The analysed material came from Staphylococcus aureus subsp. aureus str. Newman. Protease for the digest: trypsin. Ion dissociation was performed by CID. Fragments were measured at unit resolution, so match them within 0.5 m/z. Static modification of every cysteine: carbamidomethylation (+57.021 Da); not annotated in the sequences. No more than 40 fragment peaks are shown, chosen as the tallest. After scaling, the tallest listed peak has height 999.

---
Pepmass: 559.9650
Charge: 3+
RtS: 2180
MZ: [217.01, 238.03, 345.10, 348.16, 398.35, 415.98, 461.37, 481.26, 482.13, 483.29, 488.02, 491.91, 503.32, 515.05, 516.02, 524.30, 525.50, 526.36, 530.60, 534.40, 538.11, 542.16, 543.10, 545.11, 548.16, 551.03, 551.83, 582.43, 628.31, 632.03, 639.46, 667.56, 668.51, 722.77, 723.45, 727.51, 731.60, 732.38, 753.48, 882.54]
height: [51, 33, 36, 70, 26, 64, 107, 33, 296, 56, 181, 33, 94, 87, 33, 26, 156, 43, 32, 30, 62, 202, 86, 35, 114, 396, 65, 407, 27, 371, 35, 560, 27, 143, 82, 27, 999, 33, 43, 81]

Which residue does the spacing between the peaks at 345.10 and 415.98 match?
The residue matching the gap of 70.88 is alanine (A), residue mass 71.04.

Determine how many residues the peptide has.
16 residues.

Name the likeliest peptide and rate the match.
SEQAVIEGHPLHPGAK(+8.01), confident

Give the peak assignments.
461.37  y9++
525.50  y10++ +E
582.43  y11++ +I
632.03  y12++ +V
667.56  y13++ +A
731.60  y14++ +Q
488.02  y14+++
217.01  b2+ +SE
345.10  b3+ +Q
415.98  b4+ +A
515.05  b5+ +V
628.31  b6+ +I
482.13  y14-H2O+++ or y14-NH3+++
722.77  y14-NH3++ or y14-H2O++
516.02  b5+ isotope

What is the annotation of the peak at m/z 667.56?
mz=667.56; ion=y13++; description=the last 13 residues (AVIEGHPLHPGAK), charge 2+

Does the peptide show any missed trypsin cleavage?
Missed cleavages: none.